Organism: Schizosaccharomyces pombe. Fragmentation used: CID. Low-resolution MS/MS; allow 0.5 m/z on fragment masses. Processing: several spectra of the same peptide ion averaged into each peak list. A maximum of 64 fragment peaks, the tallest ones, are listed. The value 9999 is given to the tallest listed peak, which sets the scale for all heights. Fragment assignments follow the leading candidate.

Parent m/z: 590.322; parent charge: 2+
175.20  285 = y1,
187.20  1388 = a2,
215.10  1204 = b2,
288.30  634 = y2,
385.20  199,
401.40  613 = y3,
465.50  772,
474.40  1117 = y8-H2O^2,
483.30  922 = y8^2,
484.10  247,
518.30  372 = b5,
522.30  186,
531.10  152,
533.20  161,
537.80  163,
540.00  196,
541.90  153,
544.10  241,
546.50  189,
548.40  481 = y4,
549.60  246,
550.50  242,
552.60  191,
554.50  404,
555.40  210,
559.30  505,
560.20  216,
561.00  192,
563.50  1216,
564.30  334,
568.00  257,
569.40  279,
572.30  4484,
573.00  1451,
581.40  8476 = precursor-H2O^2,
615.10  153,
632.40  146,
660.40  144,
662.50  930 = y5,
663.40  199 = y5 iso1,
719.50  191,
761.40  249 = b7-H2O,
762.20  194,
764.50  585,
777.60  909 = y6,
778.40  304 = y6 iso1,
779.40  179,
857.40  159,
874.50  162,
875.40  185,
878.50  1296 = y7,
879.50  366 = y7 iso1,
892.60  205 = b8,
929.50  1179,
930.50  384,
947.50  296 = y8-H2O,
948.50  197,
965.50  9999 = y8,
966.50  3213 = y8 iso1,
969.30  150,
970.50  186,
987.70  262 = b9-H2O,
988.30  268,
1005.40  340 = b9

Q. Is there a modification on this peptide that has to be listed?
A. No, nothing to report.

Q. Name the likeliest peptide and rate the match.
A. TLSTDNFLIR [confident, 99%]

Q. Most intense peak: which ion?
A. m/z 965.50 represents y8, namely the last 8 residues (STDNFLIR), charge 1+.